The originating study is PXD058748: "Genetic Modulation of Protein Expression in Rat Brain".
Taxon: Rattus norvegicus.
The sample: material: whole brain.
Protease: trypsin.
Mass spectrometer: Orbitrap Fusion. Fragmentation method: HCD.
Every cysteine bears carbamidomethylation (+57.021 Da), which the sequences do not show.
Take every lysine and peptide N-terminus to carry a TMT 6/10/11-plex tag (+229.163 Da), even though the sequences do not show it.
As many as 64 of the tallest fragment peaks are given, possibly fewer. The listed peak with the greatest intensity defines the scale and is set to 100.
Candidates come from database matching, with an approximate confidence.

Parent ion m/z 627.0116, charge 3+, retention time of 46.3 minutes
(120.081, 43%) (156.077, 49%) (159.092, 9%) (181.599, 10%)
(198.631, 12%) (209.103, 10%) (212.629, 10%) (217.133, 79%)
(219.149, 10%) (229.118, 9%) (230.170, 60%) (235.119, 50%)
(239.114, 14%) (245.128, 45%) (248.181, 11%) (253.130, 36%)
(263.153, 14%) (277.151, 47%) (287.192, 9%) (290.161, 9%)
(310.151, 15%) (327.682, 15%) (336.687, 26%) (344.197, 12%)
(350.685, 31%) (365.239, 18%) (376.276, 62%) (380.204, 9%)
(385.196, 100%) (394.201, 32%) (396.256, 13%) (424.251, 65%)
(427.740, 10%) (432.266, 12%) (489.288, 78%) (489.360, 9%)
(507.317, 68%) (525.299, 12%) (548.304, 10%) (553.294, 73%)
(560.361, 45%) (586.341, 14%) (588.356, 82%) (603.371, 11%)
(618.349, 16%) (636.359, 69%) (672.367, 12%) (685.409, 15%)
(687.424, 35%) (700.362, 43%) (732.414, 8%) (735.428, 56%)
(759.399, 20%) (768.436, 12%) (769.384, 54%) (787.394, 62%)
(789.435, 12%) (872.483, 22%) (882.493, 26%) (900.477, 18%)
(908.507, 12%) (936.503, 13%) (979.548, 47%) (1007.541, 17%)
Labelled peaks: 120.081 is imm(F) | 212.629 is b2 2+ | 217.133 is int(PF-CO) | 229.118 is int(VE) | 230.170 is cleaved tag | 245.128 is int(PF) | 277.151 is b3 2+ | 287.192 is b1 | 344.197 is int(PFV) | 350.685 is b4 2+ | 376.276 is y1 | 385.196 is b5-H2O 2+ | 394.201 is b5 2+ | 396.256 is a2 | 424.251 is b2 | 507.317 is y2 | 525.299 is a3 | 553.294 is b3 | 618.349 is y3-H2O | 636.359 is y3 | 672.367 is a4 | 700.362 is b4 | 735.428 is y4 | 759.399 is a5 | 769.384 is b5-H2O | 787.394 is b5 | 872.483 is a6 | 882.493 is y5 | 900.477 is b6 | 979.548 is y6
Leading candidate: GHEFSIPFVEMK
Posterior probability: 99%
PTMs: only the fixed ones | Cleavages seen: 11 of 11 | From protein: Tenascin-R (Tnr, Q05546) | Residues: 1326-1337 | Observed mass: 1878.013 Da | Residues the ladder does not order: none